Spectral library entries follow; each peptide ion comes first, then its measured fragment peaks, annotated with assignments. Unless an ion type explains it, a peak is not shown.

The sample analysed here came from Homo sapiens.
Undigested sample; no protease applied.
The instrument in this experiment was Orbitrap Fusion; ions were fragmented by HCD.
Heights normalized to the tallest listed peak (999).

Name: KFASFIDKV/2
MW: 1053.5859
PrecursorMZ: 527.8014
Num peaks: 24
84.080 999 imm K-NH3
86.096 663 imm L/I
101.107 54 a1
118.086 80 y1
120.080 394 imm F
229.155 31 y2-NH3
246.181 103 y2
258.160 34 b2-H2O
276.171 31 b2
288.135 114 int FAS-H2O
306.145 72 int FAS
347.208 34 b3
361.208 85 y3
518.799 62 p-H2O++
519.290 102 p-NH3++
581.309 47 b5
694.393 73 b6
708.396 56 y6
761.418 22 y7-H2O
779.431 121 y7
792.397 27 b7-NH3
809.421 153 b7
926.498 202 y8
937.517 32 b8
Estimated probability: 99%

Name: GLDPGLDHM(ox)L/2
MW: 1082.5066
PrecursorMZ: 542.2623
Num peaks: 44
86.096 671 imm L/I
88.039 35 imm D
110.071 235 imm H
127.087 27 int PG-CO
132.102 61 y1
143.118 999 a2
155.082 57 int PG
171.113 523 b2
185.092 70 int DP-CO
201.123 30 int LD-CO
213.087 52 int DP
215.139 49 y2-CH4SO
225.099 34 int DH-CO
229.119 52 int LD
253.093 79 int DH
268.165 32 int PGL
270.109 37 int DPG
279.138 57 y2
285.102 25 int HM(ox)
286.140 441 b3
352.198 72 y3-CH4SO
367.695 111 y7-CH4SO++
383.193 103 b4
390.689 23 y7-H2O++
399.695 808 y7++
416.196 105 y3
423.198 53 int GLDH
457.208 396 y8++
467.225 44 y4-CH4SO
510.261 23 p-CH4SO++
520.252 148 int PGLDH
531.224 122 y4
533.258 69 p-H2O++
553.299 53 b6
637.331 90 y6-CH4SO
644.306 66 y5
667.287 39 int PGLDHM(ox)
701.328 186 y6
734.382 236 y7-CH4SO
780.368 40 y7-H2O
798.380 961 y7
849.406 49 y8-CH4SO
895.398 28 y8-H2O
913.406 298 y8
Estimated probability: 99%

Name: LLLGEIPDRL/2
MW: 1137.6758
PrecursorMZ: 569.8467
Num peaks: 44
84.044 38 imm E-H2O
86.096 985 imm L/I
102.055 50 imm E
112.087 16 imm R-NH3
132.102 22 y1
143.118 16 int LG-CO
171.113 75 int LG
185.092 20 int PD-CO
187.072 32 int GE
199.181 710 a2
213.087 40 int PD
215.139 38 int EI-CO
227.176 573 b2
243.134 22 int EI
271.177 39 y2-NH3
284.197 25 int LLG
288.204 162 y2
300.156 180 int LGE
326.172 12 int IPD
340.260 103 b3
369.188 20 int PDR
386.204 27 y3-NH3
397.282 30 b4
403.230 14 y3
413.240 82 int LLGE
456.762 179 y8++
483.257 120 y4-NH3
498.329 30 a5
500.284 726 y4
504.300 19 b9++
508.314 12 b5-H2O
513.304 23 y9++
526.325 116 b5
560.841 23 p-H2O++
596.341 16 y5-NH3
611.414 29 a6
613.368 334 y5
639.408 157 b6
724.400 12 y6-H2O
742.410 124 y6
781.420 25 y7-H2O
799.431 962 y7
912.515 999 y8
1025.599 63 y9
Estimated probability: 99%